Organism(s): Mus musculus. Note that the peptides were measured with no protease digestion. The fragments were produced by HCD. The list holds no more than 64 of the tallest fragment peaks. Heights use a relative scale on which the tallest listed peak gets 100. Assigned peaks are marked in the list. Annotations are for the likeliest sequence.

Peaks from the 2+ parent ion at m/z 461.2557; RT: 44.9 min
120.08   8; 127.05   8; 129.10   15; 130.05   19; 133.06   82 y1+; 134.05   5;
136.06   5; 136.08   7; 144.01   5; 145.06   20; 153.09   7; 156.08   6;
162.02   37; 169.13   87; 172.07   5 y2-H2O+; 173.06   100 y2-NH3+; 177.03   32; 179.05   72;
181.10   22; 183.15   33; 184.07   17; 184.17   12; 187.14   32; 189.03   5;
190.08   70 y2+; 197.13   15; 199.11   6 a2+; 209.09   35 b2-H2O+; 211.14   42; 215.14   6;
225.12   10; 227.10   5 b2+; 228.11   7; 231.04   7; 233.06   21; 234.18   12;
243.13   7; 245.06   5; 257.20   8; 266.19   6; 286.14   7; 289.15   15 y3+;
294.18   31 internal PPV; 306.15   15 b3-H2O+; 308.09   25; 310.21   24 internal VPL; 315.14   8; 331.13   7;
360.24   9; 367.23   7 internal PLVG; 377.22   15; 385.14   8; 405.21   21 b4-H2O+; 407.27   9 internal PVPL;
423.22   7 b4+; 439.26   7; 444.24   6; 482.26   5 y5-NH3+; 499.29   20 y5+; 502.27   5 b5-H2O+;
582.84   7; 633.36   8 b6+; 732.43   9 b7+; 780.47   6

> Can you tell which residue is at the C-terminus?
The residue is asparagine (N).

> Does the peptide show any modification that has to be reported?
No reportable modification.

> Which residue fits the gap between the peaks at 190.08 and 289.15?
Gap of 99.07 observed, consistent with residue mass 99.07 for valine (V).

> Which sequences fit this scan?
EPPVPLVGN (prob. 99%)

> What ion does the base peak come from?
At m/z 173.06: y2-NH3+, corresponding to the last 2 residues (GN), charge 1+ after loss of ammonia.

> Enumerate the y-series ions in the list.
y1, y2, y3 and y5.

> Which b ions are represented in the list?
b2, b4, b6 and b7.

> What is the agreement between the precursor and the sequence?
Calculated m/z 461.2556 implies an error of +0.1 ppm.